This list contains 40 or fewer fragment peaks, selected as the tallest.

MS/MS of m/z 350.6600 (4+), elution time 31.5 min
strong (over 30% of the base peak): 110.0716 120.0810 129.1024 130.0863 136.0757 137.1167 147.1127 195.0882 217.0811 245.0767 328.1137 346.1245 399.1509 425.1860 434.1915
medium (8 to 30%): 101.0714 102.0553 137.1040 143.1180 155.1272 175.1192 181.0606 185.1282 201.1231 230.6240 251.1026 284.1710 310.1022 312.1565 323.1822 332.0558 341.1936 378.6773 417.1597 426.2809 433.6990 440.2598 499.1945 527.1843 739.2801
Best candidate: DETAVQDYHGHK [secure, 99%]
PTMs: none
Bond coverage: 7 of 11
Species: Homo sapiens
Measured neutral mass: 1398.611 Da
Matched peaks: 147.1127 y1 +K | 284.1710 y2 +H | 341.1936 y3 +G | 378.6773 y6 2+ +DYH | 245.0767 b2 +DE | 346.1245 b3 +T | 417.1597 b4 +A | 129.1024 y1-H2O | 130.0863 y1-NH3 | 323.1822 y3-H2O | 433.6990 y7-H2O 2+ | 434.1915 y7-NH3 2+ | 328.1137 b3-H2O | 399.1509 b4-H2O | 217.0811 a2 | 195.0882 HG internal | 101.0714 imm Q | 102.0553 imm E | 110.0716 imm H | 136.0757 imm Y

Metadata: In terms of species, the sample is from Homo sapiens. Sample conditions: material: prostate tissue, formalin-fixed paraffin-embedded; method: Super-SILAC spike-in standard, SAX fractionation, Q Exactive; extract: whole cell protein extract, FASP digest. Digestion was done with trypsin. The data were collected using HCD fragmentation.